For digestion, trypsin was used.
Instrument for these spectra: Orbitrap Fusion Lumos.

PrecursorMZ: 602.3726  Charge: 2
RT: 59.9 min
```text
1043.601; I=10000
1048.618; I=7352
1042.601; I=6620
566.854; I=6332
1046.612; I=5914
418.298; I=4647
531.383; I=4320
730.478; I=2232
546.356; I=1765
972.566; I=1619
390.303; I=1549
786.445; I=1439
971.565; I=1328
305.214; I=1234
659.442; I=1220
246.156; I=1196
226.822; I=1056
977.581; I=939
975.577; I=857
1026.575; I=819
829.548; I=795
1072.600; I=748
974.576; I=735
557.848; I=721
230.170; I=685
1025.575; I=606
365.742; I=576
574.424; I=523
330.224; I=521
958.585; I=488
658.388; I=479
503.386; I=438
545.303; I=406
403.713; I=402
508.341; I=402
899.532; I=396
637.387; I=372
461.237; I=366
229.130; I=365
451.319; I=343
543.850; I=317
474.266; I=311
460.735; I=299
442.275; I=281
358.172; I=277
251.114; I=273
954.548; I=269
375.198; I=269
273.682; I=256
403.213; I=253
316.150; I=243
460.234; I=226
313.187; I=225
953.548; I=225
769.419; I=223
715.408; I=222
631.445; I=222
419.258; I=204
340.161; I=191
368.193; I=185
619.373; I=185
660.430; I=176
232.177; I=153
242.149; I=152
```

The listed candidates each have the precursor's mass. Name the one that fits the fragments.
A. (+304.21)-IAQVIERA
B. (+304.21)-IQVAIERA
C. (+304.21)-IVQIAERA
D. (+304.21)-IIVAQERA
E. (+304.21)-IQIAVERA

Selected: E, (+304.21)-IQIAVERA.

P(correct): 99%
Fragment annotation:
m/z 229.130: y2-NH3
m/z 246.156: y2
m/z 305.214: intact tag
m/z 313.187: internal QIA
m/z 358.172: y3-NH3
m/z 375.198: y3
m/z 390.303: a1
m/z 418.298: b1
m/z 474.266: y4
m/z 545.303: y5
m/z 546.356: b2
m/z 557.848: b7^2+
m/z 631.445: a3
m/z 658.388: y6
m/z 659.442: b3
m/z 730.478: b4
m/z 769.419: y7-NH3
m/z 786.445: y7
m/z 829.548: b5
m/z 958.585: b6